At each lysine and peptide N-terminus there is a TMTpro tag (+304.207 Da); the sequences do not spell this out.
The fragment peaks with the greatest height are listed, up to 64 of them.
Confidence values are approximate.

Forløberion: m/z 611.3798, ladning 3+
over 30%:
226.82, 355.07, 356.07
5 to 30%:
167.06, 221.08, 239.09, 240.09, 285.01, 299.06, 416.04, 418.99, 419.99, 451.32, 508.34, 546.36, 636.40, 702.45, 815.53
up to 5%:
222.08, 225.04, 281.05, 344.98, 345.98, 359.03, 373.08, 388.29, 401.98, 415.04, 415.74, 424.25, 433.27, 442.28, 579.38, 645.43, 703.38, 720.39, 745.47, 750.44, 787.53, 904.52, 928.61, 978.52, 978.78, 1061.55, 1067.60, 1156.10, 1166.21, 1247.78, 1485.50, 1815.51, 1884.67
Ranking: {"GAIVGIIGPNGAGK": "confident"}
Formula: C70[13C]14H144N18[15N]4O22
Precursor mass error: -0.1 ppm
Intensity explained: 19%
Backbone bonds with an ion: 12 of 13
Ions assigned: 415.74: y6-17^2+, 424.25: y6^2+, 433.27: b2, 451.32: y1, 508.34: y2, 546.36: b3, 579.38: y3, 636.40: y4, 645.43: b4, 702.45: b5, 750.44: y5, 815.53: b6, 904.52: y7, 928.61: b7

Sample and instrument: The protease here was trypsin. The instrument in this experiment was Orbitrap Fusion Lumos.